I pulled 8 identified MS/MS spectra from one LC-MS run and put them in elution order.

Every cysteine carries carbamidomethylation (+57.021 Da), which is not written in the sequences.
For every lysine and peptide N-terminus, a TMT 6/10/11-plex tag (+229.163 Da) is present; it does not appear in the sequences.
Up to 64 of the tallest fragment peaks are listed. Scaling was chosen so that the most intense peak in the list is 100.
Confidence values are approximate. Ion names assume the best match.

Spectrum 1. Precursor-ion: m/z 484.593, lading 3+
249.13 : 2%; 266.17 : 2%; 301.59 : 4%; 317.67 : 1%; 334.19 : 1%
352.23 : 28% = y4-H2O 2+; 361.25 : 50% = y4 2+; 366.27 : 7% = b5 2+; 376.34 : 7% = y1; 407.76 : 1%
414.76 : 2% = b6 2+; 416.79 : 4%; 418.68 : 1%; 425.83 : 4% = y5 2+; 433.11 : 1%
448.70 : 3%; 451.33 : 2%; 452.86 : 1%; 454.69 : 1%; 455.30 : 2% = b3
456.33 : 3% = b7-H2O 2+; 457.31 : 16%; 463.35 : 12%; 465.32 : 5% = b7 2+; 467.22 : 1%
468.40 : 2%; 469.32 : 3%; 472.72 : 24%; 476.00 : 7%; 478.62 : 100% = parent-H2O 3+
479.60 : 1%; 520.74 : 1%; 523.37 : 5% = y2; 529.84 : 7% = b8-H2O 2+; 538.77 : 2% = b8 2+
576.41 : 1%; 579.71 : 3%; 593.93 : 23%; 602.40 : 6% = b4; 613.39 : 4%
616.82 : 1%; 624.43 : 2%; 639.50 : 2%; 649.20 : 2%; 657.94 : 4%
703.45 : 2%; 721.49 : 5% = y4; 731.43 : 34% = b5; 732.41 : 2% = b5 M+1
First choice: APGM(+15.99)EPTM(+15.99)K
Posterior probability: 0.99
Elemental formula: C56[13C]8H108N12[15N]2O19S2
Monoisotopic mass: 1450.7566 Da
Intensity explained: 66%
Bonds covered: 6 of 8
Protein: CCR4-NOT transcription complex subunit 2 (CNOT2, Q9NZN8)

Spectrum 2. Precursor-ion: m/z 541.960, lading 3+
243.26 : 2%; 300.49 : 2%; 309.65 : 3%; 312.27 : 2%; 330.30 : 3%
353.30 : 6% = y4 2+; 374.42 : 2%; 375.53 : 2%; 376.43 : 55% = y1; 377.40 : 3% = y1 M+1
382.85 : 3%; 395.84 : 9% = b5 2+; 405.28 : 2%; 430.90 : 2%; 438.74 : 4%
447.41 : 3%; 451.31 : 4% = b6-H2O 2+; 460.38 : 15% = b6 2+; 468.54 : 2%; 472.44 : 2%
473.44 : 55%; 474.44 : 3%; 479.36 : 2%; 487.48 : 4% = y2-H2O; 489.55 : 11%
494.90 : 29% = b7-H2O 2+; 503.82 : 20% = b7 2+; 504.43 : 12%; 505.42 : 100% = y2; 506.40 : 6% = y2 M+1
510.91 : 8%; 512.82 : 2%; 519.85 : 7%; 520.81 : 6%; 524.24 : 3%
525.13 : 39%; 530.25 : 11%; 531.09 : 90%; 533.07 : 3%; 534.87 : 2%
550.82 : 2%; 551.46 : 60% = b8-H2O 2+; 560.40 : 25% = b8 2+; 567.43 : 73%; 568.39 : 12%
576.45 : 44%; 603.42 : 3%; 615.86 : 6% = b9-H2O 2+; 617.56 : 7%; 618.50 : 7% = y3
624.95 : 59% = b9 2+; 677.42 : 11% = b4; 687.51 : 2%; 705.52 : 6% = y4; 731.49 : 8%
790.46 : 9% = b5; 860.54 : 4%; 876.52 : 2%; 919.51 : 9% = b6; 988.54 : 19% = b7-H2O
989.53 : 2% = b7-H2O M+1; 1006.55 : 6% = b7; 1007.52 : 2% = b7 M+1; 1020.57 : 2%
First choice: CASELESLEK
Posterior probability: 0.99
Elemental formula: C63[13C]8H120N14[15N]2O24S
Monoisotopic mass: 1622.8591 Da
Intensity explained: 51%
Bonds covered: 6 of 9
Protein: Kinetochore protein NDC80 homolog (NDC80, O14777)

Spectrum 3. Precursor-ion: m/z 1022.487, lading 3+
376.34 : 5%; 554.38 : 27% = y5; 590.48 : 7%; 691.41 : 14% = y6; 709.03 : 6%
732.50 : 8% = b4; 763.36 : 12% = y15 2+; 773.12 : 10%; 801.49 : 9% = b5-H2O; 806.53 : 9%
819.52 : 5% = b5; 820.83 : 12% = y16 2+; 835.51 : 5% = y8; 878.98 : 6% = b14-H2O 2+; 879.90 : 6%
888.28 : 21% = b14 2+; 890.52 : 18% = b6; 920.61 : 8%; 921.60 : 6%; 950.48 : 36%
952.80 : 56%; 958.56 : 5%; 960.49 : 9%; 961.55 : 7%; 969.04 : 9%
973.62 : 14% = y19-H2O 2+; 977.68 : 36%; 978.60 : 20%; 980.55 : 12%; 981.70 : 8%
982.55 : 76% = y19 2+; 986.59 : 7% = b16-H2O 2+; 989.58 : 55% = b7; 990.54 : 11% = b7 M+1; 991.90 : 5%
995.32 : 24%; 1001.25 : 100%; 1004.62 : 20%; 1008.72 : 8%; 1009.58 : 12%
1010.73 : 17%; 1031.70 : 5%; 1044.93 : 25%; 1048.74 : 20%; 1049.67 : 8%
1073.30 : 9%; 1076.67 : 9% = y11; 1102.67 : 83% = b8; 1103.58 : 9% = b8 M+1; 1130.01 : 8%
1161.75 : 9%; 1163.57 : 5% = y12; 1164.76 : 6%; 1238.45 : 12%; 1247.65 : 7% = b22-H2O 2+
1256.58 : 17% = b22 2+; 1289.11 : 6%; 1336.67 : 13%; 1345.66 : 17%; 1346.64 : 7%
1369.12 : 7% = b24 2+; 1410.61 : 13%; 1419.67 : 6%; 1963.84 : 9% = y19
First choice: EMLESAVLPPEDM(+15.99)SQSGPSGSHPQGPR
Posterior probability: 0.99
Elemental formula: C125[13C]4H206N35[15N]O46S2
Monoisotopic mass: 3064.4433 Da
Intensity explained: 43%
Bonds covered: 14 of 26
Protein: Ribosomal RNA processing protein 1 homolog B (RRP1B, Q14684)

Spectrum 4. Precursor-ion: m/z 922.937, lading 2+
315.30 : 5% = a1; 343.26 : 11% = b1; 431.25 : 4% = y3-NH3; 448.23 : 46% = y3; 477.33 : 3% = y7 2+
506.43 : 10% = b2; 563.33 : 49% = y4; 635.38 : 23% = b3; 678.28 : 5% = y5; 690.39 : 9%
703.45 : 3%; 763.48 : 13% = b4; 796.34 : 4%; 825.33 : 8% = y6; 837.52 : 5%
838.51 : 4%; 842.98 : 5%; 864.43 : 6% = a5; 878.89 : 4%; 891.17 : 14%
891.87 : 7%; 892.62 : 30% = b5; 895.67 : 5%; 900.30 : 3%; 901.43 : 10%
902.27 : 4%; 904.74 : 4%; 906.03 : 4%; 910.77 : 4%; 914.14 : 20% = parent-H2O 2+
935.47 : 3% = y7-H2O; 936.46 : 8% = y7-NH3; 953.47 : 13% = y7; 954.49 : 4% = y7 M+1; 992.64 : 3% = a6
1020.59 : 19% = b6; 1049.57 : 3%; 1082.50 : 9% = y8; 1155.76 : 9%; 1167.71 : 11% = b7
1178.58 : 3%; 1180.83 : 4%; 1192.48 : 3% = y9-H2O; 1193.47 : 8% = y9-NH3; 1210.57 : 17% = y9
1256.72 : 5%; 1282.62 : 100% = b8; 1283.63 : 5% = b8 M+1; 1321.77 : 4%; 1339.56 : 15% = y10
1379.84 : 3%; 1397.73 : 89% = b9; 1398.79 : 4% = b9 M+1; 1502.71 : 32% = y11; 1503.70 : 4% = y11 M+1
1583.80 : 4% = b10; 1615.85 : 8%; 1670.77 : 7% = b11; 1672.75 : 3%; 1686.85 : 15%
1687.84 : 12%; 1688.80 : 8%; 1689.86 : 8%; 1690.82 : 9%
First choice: LYEQEQFDDWSR
Posterior probability: 0.99
Elemental formula: C80[13C]4H118N19[15N]O27
Monoisotopic mass: 1843.8580 Da
Intensity explained: 76%
Bonds covered: 11 of 11
Protein: Cytoplasmic dynein 2 heavy chain 1 (DYNC2H1, Q8NCM8)

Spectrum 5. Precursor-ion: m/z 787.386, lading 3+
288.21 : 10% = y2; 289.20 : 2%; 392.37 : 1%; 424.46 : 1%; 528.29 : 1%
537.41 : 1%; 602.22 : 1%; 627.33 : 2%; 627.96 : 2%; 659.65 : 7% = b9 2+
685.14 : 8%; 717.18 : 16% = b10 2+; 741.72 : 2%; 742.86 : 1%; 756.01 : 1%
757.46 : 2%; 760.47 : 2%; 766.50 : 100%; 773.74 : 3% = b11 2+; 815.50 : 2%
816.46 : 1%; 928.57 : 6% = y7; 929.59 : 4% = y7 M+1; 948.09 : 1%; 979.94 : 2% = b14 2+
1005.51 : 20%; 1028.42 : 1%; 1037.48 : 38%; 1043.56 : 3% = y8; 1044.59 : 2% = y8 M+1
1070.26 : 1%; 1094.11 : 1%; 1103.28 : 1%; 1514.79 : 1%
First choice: SM(+15.99)NLRPEEDDIPWEDLR
Posterior probability: 0.99
Elemental formula: C98[13C]4H159N26[15N]O35S
Monoisotopic mass: 2359.1317 Da
Intensity explained: 21%
Bonds covered: 5 of 16
Protein: N-alpha-acetyltransferase 25, NatB auxiliary subunit (NAA25, Q14CX7)

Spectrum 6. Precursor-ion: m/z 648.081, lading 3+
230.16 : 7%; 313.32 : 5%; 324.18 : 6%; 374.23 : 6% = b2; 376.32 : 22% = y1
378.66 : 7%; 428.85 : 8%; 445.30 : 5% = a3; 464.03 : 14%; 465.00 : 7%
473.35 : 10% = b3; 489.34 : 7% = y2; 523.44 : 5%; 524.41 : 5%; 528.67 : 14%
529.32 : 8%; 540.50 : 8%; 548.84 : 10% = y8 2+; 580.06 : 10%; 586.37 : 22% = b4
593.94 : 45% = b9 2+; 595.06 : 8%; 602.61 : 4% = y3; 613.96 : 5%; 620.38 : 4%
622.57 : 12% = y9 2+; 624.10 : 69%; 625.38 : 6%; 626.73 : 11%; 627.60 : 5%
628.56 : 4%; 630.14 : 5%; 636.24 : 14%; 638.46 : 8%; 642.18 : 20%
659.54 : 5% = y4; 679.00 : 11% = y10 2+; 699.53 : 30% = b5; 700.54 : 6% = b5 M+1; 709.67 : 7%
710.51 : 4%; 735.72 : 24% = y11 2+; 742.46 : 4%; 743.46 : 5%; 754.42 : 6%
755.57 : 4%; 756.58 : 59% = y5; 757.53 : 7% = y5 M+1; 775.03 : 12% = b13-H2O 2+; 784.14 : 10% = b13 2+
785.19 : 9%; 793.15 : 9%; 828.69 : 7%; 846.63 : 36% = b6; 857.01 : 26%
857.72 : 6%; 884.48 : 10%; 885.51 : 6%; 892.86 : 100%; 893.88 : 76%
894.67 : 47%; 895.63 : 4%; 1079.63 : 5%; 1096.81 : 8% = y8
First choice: GSVLLFPSRPGLLK
Posterior probability: 0.99
Elemental formula: C86[13C]8H158N20[15N]2O21
Monoisotopic mass: 1941.2181 Da
Intensity explained: 37%
Bonds covered: 10 of 13
Protein: tRNA (34-2'-O)-methyltransferase regulator WDR6 (WDR6, Q9NNW5)

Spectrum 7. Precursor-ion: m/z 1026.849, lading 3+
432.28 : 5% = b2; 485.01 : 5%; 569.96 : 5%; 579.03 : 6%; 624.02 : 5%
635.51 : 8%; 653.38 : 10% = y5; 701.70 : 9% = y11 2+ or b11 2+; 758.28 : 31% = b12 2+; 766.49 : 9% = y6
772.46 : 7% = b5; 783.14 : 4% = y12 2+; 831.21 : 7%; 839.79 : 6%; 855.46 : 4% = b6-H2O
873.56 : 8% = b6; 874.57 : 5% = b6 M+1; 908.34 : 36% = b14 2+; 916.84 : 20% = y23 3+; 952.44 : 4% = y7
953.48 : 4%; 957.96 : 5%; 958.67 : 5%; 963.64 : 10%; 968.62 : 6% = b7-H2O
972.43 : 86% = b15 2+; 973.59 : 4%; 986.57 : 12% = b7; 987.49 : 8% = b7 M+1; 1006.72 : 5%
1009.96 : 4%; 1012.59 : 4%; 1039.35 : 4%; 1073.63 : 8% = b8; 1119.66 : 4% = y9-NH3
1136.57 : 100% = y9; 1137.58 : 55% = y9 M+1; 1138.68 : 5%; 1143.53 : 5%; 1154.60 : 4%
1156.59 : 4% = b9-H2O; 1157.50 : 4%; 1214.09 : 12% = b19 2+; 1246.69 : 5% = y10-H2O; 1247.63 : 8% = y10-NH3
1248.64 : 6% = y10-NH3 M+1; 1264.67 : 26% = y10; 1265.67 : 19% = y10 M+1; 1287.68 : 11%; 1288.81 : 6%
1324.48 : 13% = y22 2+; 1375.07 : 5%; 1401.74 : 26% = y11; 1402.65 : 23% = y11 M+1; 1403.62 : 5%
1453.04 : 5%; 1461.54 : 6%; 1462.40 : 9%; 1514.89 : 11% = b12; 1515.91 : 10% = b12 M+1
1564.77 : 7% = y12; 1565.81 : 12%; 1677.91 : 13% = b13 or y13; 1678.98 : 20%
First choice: TTPNETISTLNLYHQPSWIFCNGR
Posterior probability: 0.99
Elemental formula: C134[13C]4H209N36[15N]O41S
Monoisotopic mass: 3077.5232 Da
Intensity explained: 77%
Bonds covered: 13 of 23
Protein: Sterile alpha motif domain-containing protein 9 (SAMD9, Q5K651)

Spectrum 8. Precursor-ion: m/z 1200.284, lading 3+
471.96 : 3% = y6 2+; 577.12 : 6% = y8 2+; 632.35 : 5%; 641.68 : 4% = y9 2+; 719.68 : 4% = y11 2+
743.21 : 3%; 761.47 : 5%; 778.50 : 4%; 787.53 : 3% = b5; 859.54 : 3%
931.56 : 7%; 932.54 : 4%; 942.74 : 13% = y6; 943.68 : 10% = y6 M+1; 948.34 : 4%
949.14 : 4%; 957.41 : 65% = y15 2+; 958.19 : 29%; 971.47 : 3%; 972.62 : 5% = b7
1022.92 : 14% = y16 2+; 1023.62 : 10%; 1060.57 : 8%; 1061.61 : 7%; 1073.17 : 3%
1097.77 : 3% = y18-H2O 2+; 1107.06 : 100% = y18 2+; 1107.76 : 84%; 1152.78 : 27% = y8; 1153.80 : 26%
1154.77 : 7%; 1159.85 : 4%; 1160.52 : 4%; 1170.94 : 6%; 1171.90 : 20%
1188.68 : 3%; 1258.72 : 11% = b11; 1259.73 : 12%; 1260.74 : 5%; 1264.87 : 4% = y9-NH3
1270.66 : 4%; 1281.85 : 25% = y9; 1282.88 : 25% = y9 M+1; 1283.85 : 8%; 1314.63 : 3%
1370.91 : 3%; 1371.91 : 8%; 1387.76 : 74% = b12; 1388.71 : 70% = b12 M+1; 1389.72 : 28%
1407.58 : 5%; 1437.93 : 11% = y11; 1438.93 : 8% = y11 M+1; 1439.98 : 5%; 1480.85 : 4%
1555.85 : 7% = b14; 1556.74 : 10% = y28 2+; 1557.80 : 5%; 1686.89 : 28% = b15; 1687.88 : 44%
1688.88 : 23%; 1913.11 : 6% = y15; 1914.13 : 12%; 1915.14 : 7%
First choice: EEEGLANGSAAEPAMPNTYGVEPLPQEVLK
Posterior probability: 0.90
Elemental formula: C152[13C]8H254N36[15N]2O53S
Monoisotopic mass: 3597.8278 Da
Intensity explained: 55%
Bonds covered: 11 of 29
Protein: DNA replication licensing factor MCM2 (MCM2, P49736)

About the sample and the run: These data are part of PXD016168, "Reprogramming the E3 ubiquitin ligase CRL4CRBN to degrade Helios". Sampled organism(s): Homo sapiens. Sample details: run type: fraction series; strain: Jurkat; material: cells; health: T-cell acute lymphoblastic leukemia cell line; time: 4 hours; tmt channels: vehicle (DMSO) x3, ALV1 1 µM, ALV2 1 µM; fraction: 12. Cleavage enzyme: trypsin. Instrument: Orbitrap Fusion Lumos (fragmentation by CID). Expect fragment mass errors of up to 0.5 m/z.